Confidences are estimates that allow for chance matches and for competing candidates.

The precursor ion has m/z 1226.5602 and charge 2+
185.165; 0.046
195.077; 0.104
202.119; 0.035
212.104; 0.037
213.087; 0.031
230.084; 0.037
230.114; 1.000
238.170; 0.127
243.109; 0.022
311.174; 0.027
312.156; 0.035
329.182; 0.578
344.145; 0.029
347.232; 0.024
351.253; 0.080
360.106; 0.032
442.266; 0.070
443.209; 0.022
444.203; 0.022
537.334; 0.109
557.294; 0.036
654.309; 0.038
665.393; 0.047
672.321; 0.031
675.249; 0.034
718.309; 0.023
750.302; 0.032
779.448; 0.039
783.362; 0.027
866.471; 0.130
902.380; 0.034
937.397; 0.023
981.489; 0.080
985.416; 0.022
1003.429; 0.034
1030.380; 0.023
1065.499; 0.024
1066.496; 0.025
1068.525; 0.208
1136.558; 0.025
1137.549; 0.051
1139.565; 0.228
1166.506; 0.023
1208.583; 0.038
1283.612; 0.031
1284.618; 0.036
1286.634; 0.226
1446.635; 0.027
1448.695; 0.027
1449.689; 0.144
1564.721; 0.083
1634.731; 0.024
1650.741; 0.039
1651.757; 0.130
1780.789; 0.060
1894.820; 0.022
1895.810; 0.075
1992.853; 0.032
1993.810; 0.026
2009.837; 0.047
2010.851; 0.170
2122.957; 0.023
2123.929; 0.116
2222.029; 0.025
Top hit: TQVIDDESDYFASDSNQWLSK[+4.0251]
Estimated probability: 99%
Mods: a SILAC label on K21
Monoisotopic mass: 2451.1016 Da
Error: +1.7 ppm
Share of listed intensity explained: 81%
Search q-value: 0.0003
Protein: Activating signal cointegrator 1 (TRIP4, Q15650)
Protein's organism: Homo sapiens
Stretches of unproven order: T1-Q2, S15-N16, S20-K21
Peak annotations: y2 (238.170), y3 (351.253), y4 (537.334), y5 (665.393), y7 (866.471), y8 (981.489), y9 (1068.525), y10 (1139.565), y11 (1286.634), y12 (1449.689), y13 (1564.721), y14 (1651.757), y15 (1780.789), y16 (1895.810), y17 (2010.851), y18 (2123.929), b2 (230.114), b3 (329.182), b4 (442.266), b5 (557.294), b6 (672.321), b9 (1003.429), y14-17 (1634.731), y17-18 (1992.853), y17-17 (1993.810), b2-18 (212.104), b2-17 (213.087), b3-18 (311.174), b3-17 (312.156), b6-18 (654.309), b9-18 (985.416), a2 (202.119), internal NQ (243.109), internal IDD (344.145), internal DDE (360.106)

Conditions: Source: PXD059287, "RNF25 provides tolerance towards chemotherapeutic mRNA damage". Material from Homo sapiens was analysed. Conditions of this sample: strain: HAP1; material: cells; dose: 5 µM; time: 4 hours; extract: diGly (ubiquitin remnant) peptide enrichment. Digestion was done with trypsin. The fragmentation method was HCD, and the measurements were made on Q Exactive Plus.